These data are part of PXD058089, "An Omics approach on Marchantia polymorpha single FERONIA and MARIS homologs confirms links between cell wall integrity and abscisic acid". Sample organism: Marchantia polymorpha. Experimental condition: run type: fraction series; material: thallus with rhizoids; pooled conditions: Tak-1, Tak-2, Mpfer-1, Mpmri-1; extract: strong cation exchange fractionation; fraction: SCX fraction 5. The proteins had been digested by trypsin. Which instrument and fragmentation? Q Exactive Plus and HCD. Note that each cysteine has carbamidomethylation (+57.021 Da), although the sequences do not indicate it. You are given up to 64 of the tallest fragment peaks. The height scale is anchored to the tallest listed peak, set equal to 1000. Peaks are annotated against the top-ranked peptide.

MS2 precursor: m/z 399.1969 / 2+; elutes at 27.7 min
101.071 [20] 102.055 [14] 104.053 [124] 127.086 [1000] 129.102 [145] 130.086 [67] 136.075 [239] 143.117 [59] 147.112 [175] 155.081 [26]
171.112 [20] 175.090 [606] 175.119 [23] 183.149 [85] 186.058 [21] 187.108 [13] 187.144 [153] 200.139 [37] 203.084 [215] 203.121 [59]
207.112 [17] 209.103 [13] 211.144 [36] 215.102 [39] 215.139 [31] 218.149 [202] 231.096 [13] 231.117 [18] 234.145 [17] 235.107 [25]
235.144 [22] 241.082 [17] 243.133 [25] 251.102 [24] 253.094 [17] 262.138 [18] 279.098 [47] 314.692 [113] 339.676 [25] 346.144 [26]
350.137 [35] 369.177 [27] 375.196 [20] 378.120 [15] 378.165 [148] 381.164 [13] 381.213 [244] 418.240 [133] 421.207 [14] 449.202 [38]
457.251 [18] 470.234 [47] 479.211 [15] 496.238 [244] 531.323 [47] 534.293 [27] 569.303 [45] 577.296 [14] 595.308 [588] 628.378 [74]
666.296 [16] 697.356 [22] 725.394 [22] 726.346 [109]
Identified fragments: y1 +K at 147.112 | y2 +A at 218.149 | y3 +Y at 381.213 | y4 +D at 496.238 | y5 +V at 595.308 | y6 +M at 726.346 | b2 +AM at 203.084 | y1-H2O at 129.102 | y1-NH3 at 130.086 | y2-H2O at 200.139 | y4-NH3 at 479.211 | y5-H2O at 577.296 | a2 at 175.090 | int. VD-CO at 187.108 | int. MV-CO at 203.121 | int. YA-CO at 207.112 | int. VD at 215.102 | int. MV at 231.117 | int. YA at 235.107 | int. DY-CO at 251.102 | int. DY at 279.098 | int. MVD at 346.144 | int. DYA at 350.137 | int. VDY at 378.165 | int. VDYA at 449.202 | M immonium at 104.053 | Y immonium at 136.075
First choice: AMVDYAK, probability 0.99
Mods: none; Calculated mass: 796.3789 Da; Error: +0.4 ppm; Matched intensity: 60%; Bond coverage: 6 of 6